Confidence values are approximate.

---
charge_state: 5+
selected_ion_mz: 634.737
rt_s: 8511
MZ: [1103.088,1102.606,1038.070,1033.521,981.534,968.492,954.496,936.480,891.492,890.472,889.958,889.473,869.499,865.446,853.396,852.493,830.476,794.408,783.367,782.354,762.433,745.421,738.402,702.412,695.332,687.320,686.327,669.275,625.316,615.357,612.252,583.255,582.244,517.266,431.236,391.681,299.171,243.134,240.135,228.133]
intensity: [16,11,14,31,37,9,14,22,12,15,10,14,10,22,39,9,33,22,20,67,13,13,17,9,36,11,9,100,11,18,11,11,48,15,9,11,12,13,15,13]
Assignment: ALEASTKPIVAAIHSVAMGGGLELALGC(+57.02)NYR [very likely]
Elemental formula: C138H229N39O42S2
Calculated monoisotopic mass: 3168.6424 Da
Protein: Fused 3-hydroxybutyryl-CoA epimerase and delta(3)-cis-delta(2)-trans-enoyl-CoA isomerase and enoyl-CoA hydratase 3-hydroxyacyl-CoA dehydrogenase (fadB, Q1LM92)
Residues: 83-113
Neutral mass: 3168.649 Da
Ion assignments: y4 (612.252), y5 (669.275), y6 (782.354), y6++ (391.681), y7 (853.396), b15++ (745.421), b17++ (830.476), b21++ (981.534), b22++ (1038.070), b23++ (1102.606), internal GGL (228.133), internal LE (243.134)

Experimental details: The sample under study is from Cupriavidus metallidurans CH34. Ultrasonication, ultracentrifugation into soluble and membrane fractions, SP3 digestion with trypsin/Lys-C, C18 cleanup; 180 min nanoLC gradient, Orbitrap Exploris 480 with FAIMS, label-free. Conditions of this sample: medium: Tris-buffered mineral salt medium with sodium gluconate. Protease for the digest: trypsin. Which instrument and fragmentation? Orbitrap Exploris 480 and HCD.